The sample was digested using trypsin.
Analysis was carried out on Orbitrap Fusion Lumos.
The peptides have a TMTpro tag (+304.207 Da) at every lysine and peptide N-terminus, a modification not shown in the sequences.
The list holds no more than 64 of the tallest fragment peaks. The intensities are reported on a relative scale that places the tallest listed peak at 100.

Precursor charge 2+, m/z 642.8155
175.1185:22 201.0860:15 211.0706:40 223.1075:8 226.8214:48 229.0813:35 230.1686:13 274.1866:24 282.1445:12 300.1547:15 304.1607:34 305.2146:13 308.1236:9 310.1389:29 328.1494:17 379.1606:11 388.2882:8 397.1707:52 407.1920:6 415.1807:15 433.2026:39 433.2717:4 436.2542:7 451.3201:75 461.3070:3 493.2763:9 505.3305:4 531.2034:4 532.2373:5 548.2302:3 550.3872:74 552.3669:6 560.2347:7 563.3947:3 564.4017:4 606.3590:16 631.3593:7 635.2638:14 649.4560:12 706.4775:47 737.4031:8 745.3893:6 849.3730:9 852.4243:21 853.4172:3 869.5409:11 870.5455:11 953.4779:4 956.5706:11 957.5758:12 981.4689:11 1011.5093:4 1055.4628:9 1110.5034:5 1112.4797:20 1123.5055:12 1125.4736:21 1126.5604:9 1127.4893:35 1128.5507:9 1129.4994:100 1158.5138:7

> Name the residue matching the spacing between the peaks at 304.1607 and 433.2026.
Gap of 129.0419 observed, consistent with residue mass 129.0426 for glutamate (E).

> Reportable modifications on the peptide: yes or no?
No, none.

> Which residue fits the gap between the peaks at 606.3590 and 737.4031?
The gap equals 131.0441 and corresponds to methionine (M), which has a residue mass of 131.0405.

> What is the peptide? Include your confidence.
{"MGIMDEER": 0.99}

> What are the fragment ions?
433.2026 = y3, 304.1607 = y2, 175.1185 = y1, 852.4243 = b5, 606.3590 = b3, 305.2146 = intact tag, 981.4689 = b6, 493.2763 = b2, 849.3730 = y7, 737.4031 = b4, 436.2542 = b1, 1110.5034 = b7, 953.4779 = a6, 531.2034 = y4-17, 548.2302 = y4

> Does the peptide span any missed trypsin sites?
No site was missed.

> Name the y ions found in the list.
y1, y2, y3, y4 and y7.

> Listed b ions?
b1, b2, b3, b4, b5, b6 and b7.

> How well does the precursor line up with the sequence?
Calculated m/z 642.8160 implies an error of -0.8 ppm.